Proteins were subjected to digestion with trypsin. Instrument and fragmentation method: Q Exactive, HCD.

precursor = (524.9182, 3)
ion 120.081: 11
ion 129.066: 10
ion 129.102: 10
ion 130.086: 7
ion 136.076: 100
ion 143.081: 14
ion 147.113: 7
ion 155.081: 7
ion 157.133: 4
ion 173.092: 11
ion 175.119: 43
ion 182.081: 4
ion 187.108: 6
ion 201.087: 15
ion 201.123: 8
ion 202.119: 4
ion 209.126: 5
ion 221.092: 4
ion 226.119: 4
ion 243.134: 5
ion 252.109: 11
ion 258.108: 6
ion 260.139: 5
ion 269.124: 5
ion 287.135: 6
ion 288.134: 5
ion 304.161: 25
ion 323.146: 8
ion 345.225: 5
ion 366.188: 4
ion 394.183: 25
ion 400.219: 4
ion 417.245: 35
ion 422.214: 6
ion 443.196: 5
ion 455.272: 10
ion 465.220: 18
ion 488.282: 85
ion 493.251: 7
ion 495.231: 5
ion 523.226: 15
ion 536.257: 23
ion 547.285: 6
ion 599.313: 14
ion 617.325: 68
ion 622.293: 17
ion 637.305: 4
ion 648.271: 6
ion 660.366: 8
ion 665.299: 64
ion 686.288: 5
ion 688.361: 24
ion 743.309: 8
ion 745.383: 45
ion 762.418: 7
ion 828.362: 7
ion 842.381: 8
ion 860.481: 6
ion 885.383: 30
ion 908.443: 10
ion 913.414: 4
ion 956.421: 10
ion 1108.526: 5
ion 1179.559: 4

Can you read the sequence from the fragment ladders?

Precursor neutral mass is 1571.733 Da (m/z 524.9182, charge state 3+).

y ions: C-terminus first, starting mass water plus a proton (19.018):
y1 175.119: +156.101 = R
y2 304.161: +129.042 = E
y3 417.245: +113.084 = L/I
y4 488.282: +71.037 = A
y5 617.325: +129.043 = E
y6 688.361: +71.036 = A
y7 745.383: +57.022 = G
y8 908.443: +163.060 = Y
y10 1108.526: +200.083 = maybe A + E; order not shown
y11 1179.559: +71.033 = A
Intact peptide (MH+) less the final y ion: 393.18 = a gap, not read here

b-ion series, N-terminus onward, starting at 1.007 (a proton):
b(n) 143.081: +142.074 = a mass that would fit A + A
b(n) 394.183: +251.102 = maybe H + N; order not shown
b(n) 465.220: +71.037 = A
b(n) 536.257: +71.037 = A
b(n) 665.299: +129.042 = E
b(n) 828.362: +163.063 = Y
b(n) 885.383: +57.021 = G
b(n) 956.421: +71.038 = A

Combined: <142.074><251.102>AAEYGAEALER. These steps give only the mass of each gap. Any L could be I.

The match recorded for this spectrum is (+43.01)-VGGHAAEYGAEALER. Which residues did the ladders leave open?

Gap 142.074 -> (+43.01)-V (142.074)
Gap 251.102 -> GGH (251.102)
The peptide's calculated mass is 1571.733 Da.

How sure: high, 90%
Ion assignments: y1 175.119; y2 304.161; y3 417.245; y3 2+ 209.126; y4 488.282; y5 617.325; y6 688.361; y7 745.383; y8 908.443; y10 1108.526; y11 1179.559; b1 143.081; b4 394.183; b5 465.220; b6 536.257; b7 665.299; b8 828.362; b9 885.383; b9 2+ 443.196; b10 956.421; y2-NH3 287.135; y3-NH3 400.219; y5-H2O 599.313; a4 366.188; a7 637.305; GA internal 129.066; AE-CO internal 173.092; AE internal 201.087; YG internal 221.092; LE internal 243.134; GGH internal 252.109; GAE internal 258.108; GGHA internal 323.146; imm. Y 136.076